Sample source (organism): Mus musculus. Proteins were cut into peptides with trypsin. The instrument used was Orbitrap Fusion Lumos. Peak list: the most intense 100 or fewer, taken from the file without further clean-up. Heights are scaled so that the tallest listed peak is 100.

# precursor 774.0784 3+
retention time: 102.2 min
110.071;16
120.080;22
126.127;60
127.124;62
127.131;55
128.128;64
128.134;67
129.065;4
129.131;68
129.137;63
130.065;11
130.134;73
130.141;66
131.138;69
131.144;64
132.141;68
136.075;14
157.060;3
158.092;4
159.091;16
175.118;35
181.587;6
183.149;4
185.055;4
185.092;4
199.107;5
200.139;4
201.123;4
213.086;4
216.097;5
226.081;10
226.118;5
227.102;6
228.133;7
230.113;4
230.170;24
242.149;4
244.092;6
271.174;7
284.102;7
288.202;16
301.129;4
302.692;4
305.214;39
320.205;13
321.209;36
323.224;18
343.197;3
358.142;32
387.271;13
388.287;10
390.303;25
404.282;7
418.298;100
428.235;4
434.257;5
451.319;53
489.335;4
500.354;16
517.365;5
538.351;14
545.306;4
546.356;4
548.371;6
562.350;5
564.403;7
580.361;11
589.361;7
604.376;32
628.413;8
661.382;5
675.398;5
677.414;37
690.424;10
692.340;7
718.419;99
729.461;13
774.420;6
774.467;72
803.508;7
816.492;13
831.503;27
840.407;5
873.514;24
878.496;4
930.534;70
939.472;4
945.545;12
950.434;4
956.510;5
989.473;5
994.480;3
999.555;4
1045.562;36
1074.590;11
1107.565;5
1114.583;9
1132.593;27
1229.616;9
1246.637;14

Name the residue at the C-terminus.
Arginine, written R.

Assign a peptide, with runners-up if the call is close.
(+304.21)-IWNLNENSN(+0.98)GGSTQLVLR (high)

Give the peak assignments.
tag reporter	126.127
tag reporter	127.124
tag reporter	127.131
tag reporter	128.128
tag reporter	128.134
tag reporter	129.131
tag reporter	129.137
tag reporter	130.134
tag reporter	130.141
tag reporter	131.138
tag reporter	131.144
tag reporter	132.141
y1-NH3	158.092
immonium W	159.091
y1	175.118
internal NL-CO	200.139
internal NE-CO	216.097
internal NE-H2O	226.081
internal NL	228.133
internal TQ	230.113
internal QL	242.149
internal NE	244.092
y2-NH3	271.174
y2	288.202
internal WN	301.129
whole tag	305.214
internal TQL	343.197
y3	387.271
a1	390.303
b1	418.298
y4	500.354
b2	604.376
y5	628.413
a3	690.424
b3	718.419
y6	729.461
a4	803.508
y7	816.492
b4	831.503
y8	873.514
y9	930.534
b5	945.545
y10	1045.562
b6	1074.590
y11-H2O	1114.583
y11	1132.593
y12-NH3	1229.616
y12	1246.637

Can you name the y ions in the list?
y1, y2, y3, y4, y5, y6, y7, y8, y9, y10, y11 and y12.

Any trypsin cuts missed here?
No missed cleavages.

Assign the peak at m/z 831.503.
m/z 831.503 is due to b4, that is, the first 4 residues (IWNL), charge 1+.

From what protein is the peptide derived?
F-box-like/WD repeat-containing protein TBL1X (Tbl1x, Q9QXE7), residues 208 to 225.